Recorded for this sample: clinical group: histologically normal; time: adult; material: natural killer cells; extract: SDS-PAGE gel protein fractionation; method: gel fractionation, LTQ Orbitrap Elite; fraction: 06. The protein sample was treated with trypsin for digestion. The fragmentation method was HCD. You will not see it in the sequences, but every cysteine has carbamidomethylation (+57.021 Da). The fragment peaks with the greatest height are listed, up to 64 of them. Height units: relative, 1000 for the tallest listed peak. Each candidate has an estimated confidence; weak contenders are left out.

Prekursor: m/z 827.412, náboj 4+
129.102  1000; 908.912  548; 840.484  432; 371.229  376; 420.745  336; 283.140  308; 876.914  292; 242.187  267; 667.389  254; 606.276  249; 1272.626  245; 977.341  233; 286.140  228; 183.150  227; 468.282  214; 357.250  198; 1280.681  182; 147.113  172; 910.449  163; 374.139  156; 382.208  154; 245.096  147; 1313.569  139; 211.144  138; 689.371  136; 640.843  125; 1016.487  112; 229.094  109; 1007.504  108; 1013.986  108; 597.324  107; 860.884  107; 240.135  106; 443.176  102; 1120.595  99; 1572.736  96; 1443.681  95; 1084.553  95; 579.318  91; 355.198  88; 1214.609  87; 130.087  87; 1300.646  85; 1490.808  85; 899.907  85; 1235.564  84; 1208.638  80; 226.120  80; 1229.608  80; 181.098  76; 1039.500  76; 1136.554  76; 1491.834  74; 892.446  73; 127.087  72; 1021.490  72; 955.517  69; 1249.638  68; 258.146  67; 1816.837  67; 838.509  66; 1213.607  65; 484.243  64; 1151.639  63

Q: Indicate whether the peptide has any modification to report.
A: Yes (oxidation on M15).

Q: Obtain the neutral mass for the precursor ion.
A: 3305.619 Da, found by subtracting 1.00728 from the m/z and multiplying the difference by 4.

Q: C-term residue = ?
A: The residue is lysine (K).

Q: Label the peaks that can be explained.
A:
147.113 → y1 +K
357.250 → y3 +PI
840.484 → y7
420.745 → y7++
955.517 → y8 +D
1084.553 → y9 +E
1213.607 → y10 +E
1443.681 → y12 +TE
1572.736 → y13 +E
1816.837 → y15 +PM[+15.9949]
908.912 → y15++
606.276 → y15+++
1013.986 → y17++ +PL
242.187 → b2 +IK
371.229 → b3 +E
468.282 → b4 +P
838.509 → b7 +IKE
1151.639 → b10 +PSE
1280.681 → b11 +E
640.843 → b11++
689.371 → b12++ +P
1490.808 → b13 +L
1016.487 → b26+++
129.102 → y1-H2O
130.087 → y1-NH3
597.324 → y5-H2O
876.914 → y15-CH4SO++
899.907 → y15-H2O++
183.150 → internal PI-CO
211.144 → internal PI
240.135 → internal KE-H2O
245.096 → internal PM[+15.9949]
258.146 → internal KE
355.198 → internal KEP
374.139 → internal PM[+15.9949]E
443.176 → internal EPSE
484.243 → internal PKEE
1214.609 → y10 M+1

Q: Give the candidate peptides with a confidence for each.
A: IKEPIKEPSEEPLPM[+15.9949]ETEEEDPKEEPIK
Posterior probability: 99%
Close rivals: none found

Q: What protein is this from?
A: Transcription elongation regulator 1 (TCERG1, O14776), residues 473 to 500.

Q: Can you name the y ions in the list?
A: y1, y3, y7, y8, y9, y10, y12, y13, y15 and y17.

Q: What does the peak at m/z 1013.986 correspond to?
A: m/z 1013.986 represents y17++, namely the last 17 residues (PLPMETEEEDPKEEPIK), charge 2+.

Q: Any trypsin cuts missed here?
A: missed=3; after K2, K6 and K23.